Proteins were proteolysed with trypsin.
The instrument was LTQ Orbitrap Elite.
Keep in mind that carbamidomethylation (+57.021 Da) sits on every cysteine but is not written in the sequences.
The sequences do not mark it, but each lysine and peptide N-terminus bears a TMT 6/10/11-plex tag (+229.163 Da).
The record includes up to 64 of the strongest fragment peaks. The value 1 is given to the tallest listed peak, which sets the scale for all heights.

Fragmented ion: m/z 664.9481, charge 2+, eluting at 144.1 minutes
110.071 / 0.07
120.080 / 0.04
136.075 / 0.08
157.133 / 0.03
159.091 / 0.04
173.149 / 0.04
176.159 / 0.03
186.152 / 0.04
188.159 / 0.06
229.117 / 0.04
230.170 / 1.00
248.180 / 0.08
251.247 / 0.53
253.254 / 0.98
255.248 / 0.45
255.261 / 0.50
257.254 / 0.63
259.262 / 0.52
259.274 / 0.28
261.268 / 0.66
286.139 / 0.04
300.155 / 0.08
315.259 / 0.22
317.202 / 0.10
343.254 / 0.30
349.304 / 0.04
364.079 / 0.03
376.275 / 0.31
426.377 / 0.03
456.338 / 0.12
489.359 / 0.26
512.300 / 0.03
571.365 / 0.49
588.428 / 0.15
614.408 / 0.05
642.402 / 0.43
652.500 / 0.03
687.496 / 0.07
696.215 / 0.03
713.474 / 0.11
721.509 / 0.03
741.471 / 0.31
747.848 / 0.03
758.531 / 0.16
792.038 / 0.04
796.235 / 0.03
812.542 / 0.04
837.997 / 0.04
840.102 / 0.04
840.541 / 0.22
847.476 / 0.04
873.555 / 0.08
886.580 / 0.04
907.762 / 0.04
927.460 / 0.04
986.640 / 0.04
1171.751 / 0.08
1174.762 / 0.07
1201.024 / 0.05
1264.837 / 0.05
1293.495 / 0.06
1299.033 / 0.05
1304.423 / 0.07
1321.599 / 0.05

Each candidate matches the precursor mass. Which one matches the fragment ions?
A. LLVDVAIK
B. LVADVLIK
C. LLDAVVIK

LLDAVVIK, labeled C.

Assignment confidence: near certain
Explained peaks: 376.275 (y(1)) | 489.359 (y(2)) | 588.428 (y(3)) | 687.496 (y(4)) | 758.531 (y(5)) | 873.555 (y(6)) | 986.640 (y(7)) | 343.254 (b(1)) | 456.338 (b(2)) | 571.365 (b(3)) | 642.402 (b(4)) | 741.471 (b(5)) | 840.541 (b(6)) | 315.259 (a(1)) | 614.408 (a(4)) | 713.474 (a(5)) | 812.542 (a(6)) | 286.139 (internal DAV) | 300.155 (internal LDA) | 230.170 (intact tag)